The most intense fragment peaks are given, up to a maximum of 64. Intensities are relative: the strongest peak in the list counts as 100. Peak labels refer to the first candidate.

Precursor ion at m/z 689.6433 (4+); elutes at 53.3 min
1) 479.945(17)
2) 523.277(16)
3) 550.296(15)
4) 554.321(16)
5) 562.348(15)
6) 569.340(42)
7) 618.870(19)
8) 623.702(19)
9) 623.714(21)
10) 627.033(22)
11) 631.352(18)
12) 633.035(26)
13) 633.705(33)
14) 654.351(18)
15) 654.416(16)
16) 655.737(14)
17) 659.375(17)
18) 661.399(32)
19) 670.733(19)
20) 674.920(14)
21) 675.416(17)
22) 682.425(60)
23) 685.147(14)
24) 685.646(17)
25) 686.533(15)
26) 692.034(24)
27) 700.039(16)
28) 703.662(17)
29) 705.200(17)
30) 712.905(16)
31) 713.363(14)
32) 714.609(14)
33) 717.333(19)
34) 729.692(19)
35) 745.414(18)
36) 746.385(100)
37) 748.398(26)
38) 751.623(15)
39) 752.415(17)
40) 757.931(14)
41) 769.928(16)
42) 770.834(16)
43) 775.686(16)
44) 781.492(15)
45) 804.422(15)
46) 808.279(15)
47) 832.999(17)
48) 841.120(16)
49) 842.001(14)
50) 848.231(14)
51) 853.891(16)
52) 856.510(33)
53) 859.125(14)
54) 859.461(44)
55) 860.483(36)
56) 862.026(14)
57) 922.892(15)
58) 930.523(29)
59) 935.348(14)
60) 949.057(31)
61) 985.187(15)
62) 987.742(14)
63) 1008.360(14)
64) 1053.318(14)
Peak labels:
y5 631.352
y6 +D 746.385
y7 +L 859.461
y8²⁺ +W 523.277
b5 569.340
b6 +I 682.425
b7 +V 781.492
b17²⁺ 949.057
b17³⁺ 633.035
b18³⁺ +L 670.733
p-H2O⁴⁺ 685.147
Possible identities:
  RALIDIVSSLKKSGELWLDAYLHK | 0.90
Mods: none | Chemical formula: C127H207N33O35 | Calculated mass: 2754.5432 Da | Error: +0.3 ppm | Share of listed intensity explained: 29% | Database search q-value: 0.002 | Protein match: Acyl-CoA 6-desaturase (Fads2, Q9Z0R9) | Residues: 421-444 | Neutral mass: 2754.544 Da | Order taken from the database: R1-D5, S8-L16, A20-K24

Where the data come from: The origin of the sample is Mus musculus. Digestion enzyme: none used. The experiment used timsTOF HT as its mass spectrometer.